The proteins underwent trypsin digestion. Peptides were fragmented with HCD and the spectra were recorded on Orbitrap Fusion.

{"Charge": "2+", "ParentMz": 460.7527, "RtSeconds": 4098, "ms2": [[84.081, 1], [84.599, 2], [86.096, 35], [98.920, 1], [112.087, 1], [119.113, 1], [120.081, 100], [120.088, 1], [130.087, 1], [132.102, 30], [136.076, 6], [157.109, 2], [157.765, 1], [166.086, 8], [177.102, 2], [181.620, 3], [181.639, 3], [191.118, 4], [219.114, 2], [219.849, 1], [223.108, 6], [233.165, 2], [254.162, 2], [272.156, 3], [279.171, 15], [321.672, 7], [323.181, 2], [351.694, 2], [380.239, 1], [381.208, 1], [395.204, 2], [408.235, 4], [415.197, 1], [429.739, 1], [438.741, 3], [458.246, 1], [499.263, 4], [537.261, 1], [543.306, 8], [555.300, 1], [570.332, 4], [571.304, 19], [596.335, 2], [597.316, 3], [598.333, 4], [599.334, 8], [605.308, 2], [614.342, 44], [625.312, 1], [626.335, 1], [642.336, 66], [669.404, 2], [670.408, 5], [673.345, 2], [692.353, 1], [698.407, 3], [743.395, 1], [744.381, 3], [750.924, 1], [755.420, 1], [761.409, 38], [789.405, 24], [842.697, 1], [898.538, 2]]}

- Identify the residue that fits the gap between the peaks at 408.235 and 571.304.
  Gap: 163.069 | Match: tyrosine (Y) | Residue mass: 163.063

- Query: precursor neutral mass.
  The calculation (m/z − 1.00728) × 2 returns 919.491 Da.

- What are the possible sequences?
  RPPGYAFL - probable, 95%

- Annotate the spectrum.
  86.096 is L/I immonium; 112.087 is R-NH3 immonium; 120.081 is F immonium; 132.102 is y1; 136.076 is Y immonium; 191.118 is int. AF-CO; 219.114 is int. AF; 254.162 is b2; 279.171 is y2; 321.672 is b6^2+; 380.239 is a4; 395.204 is b7^2+; 408.235 is b4; 415.197 is int. PPGY; 543.306 is a5; 571.304 is b5; 614.342 is a6; 625.312 is b6-NH3; 642.336 is b6; 761.409 is a7; 789.405 is b7

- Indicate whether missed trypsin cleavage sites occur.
  Missed cleavages: none.

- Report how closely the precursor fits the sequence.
  The calculated m/z is 460.7531, so the error is -0.8 ppm.

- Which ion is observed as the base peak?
  Peak at m/z 120.081, assigned F immonium: the immonium ion of phenylalanine.

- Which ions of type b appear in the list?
  b2, b4, b5, b6 and b7.